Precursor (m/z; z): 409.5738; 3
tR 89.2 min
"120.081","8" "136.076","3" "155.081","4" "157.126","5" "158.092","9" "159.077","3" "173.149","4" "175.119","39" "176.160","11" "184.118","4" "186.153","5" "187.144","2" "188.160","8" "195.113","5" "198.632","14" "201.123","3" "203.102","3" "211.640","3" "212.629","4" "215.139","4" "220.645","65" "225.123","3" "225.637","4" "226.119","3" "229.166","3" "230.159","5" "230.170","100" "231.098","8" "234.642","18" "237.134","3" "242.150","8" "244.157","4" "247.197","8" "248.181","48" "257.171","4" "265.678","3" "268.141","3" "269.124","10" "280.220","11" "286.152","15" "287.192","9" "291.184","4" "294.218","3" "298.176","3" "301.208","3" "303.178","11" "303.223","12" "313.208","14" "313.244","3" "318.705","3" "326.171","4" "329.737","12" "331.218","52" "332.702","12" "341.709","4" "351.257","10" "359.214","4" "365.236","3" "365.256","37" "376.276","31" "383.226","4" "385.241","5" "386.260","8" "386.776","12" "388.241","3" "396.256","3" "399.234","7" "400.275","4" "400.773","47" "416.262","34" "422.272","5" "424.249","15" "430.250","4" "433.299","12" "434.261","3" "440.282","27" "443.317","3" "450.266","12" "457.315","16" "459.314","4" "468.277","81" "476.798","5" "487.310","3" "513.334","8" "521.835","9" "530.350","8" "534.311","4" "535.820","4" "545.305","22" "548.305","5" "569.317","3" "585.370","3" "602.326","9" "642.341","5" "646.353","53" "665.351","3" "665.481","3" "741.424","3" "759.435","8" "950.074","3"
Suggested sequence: [+229.1629]-THLTELQR
Probability correct: 0.99
Mods: a TMT 6/10/11-plex tag on the N-terminus | Molecular formula: C50[13C]4H92N15[15N]O16 | Theoretical neutral mass: 1225.6982 Da | Error: +1.1 ppm | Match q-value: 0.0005 | Source protein: 2-oxoglutarate dehydrogenase complex component E1 (OGDH, Q02218)
What each peak is:
| m/z | ion |
|---|---|
| 175.119 | y1 |
| 303.178 | y2 |
| 416.262 | y3 |
| 545.305 | y4 |
| 646.353 | y5 |
| 759.435 | y6 |
| 331.218 | b1 |
| 468.277 | b2 |
| 234.642 | b2++ |
| 291.184 | b3++ |
| 341.709 | b4++ |
| 158.092 | y1-NH3 |
| 286.152 | y2-NH3 |
| 399.234 | y3-NH3 |
| 741.424 | y6-H2O |
| 450.266 | b2-H2O |
| 225.637 | b2-H2O++ |
| 332.702 | b4-H2O++ |
| 303.223 | a1 |
| 440.282 | a2 |
| 230.170 | cleaved tag |

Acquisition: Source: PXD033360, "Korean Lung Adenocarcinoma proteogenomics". Sampled organism(s): Homo sapiens. Protease: trypsin. The spectra come from Q Exactive, and fragmentation was by HCD.